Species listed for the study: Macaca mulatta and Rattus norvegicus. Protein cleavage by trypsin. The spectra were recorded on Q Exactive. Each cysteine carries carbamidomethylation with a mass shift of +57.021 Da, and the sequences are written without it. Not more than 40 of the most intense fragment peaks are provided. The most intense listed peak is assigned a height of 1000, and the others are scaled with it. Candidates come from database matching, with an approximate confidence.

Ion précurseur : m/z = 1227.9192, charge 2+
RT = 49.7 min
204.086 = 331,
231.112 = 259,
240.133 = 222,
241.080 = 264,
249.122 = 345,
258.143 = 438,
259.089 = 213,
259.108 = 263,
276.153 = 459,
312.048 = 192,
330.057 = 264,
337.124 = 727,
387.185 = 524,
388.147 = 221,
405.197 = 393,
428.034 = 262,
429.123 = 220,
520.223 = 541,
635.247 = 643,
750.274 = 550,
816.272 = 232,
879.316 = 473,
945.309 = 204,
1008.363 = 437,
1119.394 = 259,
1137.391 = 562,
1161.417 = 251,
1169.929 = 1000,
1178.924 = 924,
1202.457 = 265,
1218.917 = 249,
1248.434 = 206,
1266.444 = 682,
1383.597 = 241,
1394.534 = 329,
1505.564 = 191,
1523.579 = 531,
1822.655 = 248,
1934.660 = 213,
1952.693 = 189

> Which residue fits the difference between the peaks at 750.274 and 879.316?
Delta = 129.042; match: glutamate (E) (residue mass 129.043).

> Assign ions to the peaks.
parent-H3PO4^2+ at 1178.924, y10 at 1266.444, y5 at 635.247, y9 at 1137.391, y6 at 750.274, y4 at 520.223, y12 at 1523.579, y3-H2O at 387.185, y7 at 879.316, y2 at 276.153, y2-H2O at 258.143, y8 at 1008.363, y3 at 405.197, a2 at 249.122, y11 at 1394.534, int(EE-H2O) at 241.080, b2-H2O at 259.108, y9-H2O at 1119.394, parent-H2O^2+ at 1218.917, y15-H3PO4 at 1822.655, b3-H2O at 388.147, int(EE) at 259.089, y10-H2O at 1248.434, y12-H2O at 1505.564

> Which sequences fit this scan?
{"EFEEDS[+79.9663]DEKEEEEDDDEEK": "99%"}

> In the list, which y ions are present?
y2, y3, y4, y5, y6, y7, y8, y9, y10, y11 and y12.

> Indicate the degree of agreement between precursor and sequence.
Theory gives m/z 1227.9212; the error is then -1.7 ppm.

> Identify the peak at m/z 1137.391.
mz=1137.391; ion=y9; description=the last 9 residues (EEEDDDEEK), charge 1+

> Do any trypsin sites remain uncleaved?
The number of missed sites is 1: after K9.